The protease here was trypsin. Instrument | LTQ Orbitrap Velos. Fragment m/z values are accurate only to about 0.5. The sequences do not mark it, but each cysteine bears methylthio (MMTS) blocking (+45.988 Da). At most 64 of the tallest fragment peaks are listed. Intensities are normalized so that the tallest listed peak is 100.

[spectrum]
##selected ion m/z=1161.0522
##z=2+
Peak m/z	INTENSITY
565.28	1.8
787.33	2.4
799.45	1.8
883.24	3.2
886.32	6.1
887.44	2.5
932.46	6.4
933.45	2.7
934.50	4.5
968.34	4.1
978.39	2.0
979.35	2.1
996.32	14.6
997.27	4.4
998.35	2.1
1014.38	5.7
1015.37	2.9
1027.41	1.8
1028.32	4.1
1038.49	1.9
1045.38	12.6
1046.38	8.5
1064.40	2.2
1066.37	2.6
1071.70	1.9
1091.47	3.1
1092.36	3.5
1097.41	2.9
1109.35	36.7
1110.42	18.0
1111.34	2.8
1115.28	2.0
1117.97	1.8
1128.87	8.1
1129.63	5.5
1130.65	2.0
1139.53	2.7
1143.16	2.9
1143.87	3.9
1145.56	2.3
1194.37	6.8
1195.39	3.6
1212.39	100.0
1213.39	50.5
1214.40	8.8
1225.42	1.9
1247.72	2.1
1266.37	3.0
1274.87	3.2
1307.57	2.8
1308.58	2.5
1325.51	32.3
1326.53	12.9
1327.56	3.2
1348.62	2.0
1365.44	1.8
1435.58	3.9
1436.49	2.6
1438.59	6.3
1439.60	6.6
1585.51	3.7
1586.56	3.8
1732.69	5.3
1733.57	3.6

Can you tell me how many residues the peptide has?
The peptide has 21 residues.

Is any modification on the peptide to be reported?
Yes, specifically oxidation on M3 and oxidation on M7.

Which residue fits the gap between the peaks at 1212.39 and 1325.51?
The step is 113.12; leucine or isoleucine (L/I) has residue mass 113.08 and matches it.

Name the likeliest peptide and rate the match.
- LAM[Oxidation]QEFM[Oxidation]ILPTGASSFSEAMK	0.99

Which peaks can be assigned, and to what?
883.24: b7
886.32: y8
887.44: y8 M+1
968.34: a8
978.39: b8-H2O
979.35: b8-NH3
996.32: b8
1014.38: y10
1015.37: y10 M+1
1091.47: b9-H2O
1092.36: b9-NH3
1097.41: y11-H2O
1109.35: b9
1110.42: b9 M+1
1194.37: y12-H2O
1212.39: y12
1213.39: y12 M+1
1325.51: y13
1326.53: y13 M+1
1435.58: b13
1436.49: b13 M+1
1438.59: y14
1439.60: y14 M+1
1732.69: y16
1733.57: y16 M+1

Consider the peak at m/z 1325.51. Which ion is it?
The peak at m/z 1325.51 belongs to y13, i.e. the last 13 residues (LPTGASSFSEAMK), charge 1+.

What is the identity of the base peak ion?
m/z 1212.39 is y12: the last 12 residues (PTGASSFSEAMK), charge 1+.

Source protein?
Enolase (BEMITA_LOCUS13484, A0A7S5HG60), residues 163 to 183.

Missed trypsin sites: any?
None present.